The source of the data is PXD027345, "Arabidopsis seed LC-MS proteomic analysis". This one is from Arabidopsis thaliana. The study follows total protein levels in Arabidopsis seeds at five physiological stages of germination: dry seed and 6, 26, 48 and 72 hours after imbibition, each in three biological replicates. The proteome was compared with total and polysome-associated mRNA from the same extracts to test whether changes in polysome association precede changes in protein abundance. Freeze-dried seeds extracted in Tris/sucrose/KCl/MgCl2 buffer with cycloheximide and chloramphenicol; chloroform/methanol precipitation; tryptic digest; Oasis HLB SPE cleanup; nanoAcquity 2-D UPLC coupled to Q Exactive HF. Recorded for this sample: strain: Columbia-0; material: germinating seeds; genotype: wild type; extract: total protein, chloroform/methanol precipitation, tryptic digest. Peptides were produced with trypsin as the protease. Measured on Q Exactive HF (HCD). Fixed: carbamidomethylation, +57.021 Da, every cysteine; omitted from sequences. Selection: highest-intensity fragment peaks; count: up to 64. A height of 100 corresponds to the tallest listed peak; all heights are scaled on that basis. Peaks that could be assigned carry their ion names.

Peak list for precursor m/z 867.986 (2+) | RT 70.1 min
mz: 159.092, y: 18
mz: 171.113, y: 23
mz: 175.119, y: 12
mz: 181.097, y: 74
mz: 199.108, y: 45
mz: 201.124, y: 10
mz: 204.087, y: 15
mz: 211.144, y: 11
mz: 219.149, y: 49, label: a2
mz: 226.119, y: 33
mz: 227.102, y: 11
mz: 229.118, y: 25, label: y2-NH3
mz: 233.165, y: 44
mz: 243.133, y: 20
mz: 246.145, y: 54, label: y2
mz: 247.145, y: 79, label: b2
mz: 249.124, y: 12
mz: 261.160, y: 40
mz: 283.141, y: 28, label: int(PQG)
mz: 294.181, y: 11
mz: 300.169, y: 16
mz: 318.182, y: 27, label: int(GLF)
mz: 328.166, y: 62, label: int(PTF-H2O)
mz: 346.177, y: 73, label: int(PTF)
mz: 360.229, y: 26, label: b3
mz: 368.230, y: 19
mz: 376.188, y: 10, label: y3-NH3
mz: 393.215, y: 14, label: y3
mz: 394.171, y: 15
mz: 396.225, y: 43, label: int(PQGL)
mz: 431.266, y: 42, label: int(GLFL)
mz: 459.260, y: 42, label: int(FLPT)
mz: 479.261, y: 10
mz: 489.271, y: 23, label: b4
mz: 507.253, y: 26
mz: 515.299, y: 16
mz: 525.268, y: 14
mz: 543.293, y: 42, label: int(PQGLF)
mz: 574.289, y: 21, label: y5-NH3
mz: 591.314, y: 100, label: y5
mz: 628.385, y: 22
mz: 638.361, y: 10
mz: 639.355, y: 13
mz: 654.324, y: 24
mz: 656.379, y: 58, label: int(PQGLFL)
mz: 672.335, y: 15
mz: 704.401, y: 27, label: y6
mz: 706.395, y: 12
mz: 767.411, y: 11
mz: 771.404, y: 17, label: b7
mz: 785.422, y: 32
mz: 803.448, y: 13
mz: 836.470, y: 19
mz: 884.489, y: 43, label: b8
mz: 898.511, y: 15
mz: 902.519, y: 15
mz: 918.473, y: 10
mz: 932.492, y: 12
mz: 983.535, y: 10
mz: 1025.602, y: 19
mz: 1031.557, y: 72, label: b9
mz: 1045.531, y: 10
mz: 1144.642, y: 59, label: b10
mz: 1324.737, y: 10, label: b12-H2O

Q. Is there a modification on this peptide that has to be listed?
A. Modifications to report: none.

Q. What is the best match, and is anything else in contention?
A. FVIEPQGLFLPTFLN
ID confidence: 99%
Close rivals: nothing close

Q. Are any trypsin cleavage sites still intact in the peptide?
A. No site was missed.